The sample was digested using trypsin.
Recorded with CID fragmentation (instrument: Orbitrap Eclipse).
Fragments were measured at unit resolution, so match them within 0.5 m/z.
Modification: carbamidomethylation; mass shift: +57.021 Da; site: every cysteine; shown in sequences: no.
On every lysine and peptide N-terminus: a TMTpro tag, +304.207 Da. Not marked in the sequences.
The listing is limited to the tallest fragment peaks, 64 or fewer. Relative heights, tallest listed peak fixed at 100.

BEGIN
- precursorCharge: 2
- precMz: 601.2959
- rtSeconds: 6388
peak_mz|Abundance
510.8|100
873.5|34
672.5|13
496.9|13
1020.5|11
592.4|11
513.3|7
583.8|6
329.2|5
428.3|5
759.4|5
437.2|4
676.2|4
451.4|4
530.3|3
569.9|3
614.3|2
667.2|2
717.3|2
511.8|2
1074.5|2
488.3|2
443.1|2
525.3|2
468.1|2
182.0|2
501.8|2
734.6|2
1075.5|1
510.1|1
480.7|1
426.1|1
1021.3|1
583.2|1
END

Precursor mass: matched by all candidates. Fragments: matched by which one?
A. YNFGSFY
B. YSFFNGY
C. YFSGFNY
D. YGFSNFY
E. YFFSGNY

D: YGFSNFY.

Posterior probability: 99%
Fragment ions: 329.2 -> y2 | 513.3 -> y4-NH3 | 530.3 -> y4 | 592.4 -> p-H2O++ | 672.5 -> b3 | 759.4 -> b4 | 873.5 -> b5 | 1020.5 -> b6 | 1021.3 -> b6 isotope